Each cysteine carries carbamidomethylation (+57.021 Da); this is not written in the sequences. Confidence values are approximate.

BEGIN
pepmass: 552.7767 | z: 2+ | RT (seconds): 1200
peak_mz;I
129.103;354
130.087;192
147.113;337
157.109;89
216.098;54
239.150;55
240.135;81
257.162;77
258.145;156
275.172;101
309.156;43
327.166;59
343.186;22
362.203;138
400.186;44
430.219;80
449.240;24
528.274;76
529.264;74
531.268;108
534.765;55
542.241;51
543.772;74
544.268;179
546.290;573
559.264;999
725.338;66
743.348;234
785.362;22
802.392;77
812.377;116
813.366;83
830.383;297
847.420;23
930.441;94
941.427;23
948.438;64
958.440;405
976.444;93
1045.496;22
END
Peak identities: {"y1-H2O": 129.10, "y1-NH3": 130.09, "y1": 147.11, "int. SQ": 216.10, "y2-H2O": 257.16, "y2-NH3": 258.15, "y2": 275.17, "b2": 343.19, "y3": 362.20, "int. PSSQ": 400.19, "b3": 430.22, "y4": 449.24, "y5-H2O": 528.27, "y5-NH3": 529.26, "a4": 531.27, "b4-NH3": 542.24, "parent-H2O^2": 543.77, "parent-NH3^2": 544.27, "y5": 546.29, "b4": 559.26, "b6-H2O": 725.34, "b6": 743.35, "b7-H2O": 812.38, "b7": 830.38, "y8-H2O": 930.44, "y8": 948.44, "b8": 958.44}
Proposed peptide: RWSEPSSQK (99%)
Modifications: none
Elemental formula: C47H73N15O16
Error: +2.6 ppm
Backbone bonds with an ion: 8 of 8
From protein: Phosphatidate phosphatase LPIN3 (LPIN3, Q9BQK8)
Residues: 409-417
Protein's organism: Homo sapiens
Neutral mass: 1103.539 Da
Order not shown by the fragments: none

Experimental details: Species: Homo sapiens. Proteolysis: trypsin. These are HCD spectra.